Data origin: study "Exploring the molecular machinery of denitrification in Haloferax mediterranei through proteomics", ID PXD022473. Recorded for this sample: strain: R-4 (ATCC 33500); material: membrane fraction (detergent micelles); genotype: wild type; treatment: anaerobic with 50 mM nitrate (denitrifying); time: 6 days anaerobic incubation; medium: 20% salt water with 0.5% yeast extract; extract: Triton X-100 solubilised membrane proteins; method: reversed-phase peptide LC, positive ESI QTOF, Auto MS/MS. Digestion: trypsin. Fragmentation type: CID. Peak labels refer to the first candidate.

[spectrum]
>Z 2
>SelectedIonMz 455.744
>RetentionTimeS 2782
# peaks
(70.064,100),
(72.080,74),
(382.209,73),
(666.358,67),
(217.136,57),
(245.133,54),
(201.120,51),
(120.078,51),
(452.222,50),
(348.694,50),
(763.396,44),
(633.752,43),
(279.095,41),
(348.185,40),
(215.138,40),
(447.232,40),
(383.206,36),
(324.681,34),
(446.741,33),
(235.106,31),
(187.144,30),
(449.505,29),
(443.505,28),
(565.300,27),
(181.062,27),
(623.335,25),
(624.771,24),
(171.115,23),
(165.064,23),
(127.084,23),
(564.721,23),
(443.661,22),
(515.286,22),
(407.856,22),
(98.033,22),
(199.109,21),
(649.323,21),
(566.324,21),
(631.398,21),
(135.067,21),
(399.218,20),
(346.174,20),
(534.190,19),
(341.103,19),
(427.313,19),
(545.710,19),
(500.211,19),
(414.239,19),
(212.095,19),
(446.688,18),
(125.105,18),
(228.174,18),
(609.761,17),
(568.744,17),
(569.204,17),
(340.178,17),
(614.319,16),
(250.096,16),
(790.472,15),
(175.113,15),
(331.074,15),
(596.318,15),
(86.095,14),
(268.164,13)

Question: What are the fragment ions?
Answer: 452.222 is y3 +YNR, 565.300 is y4 +I, 666.358 is y5 +T, 763.396 is y6 +P, 382.209 is y6^2, 245.133 is b2 +FP, 346.174 is b3 +T, 649.323 is y5-NH3, 324.681 is y5-H2O^2, 217.136 is a2, 446.741 is precursor-H2O^2, 447.232 is precursor-NH3^2, 70.064 is immonium P, 86.095 is immonium L/I, 120.078 is immonium F

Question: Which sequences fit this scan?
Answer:
  FPTIYNR - fairly confident

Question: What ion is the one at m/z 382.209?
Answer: The peak at m/z 382.209 belongs to y6^2, i.e. the last 6 residues (PTIYNR), charge 2+.

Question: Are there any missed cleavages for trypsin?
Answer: It has none.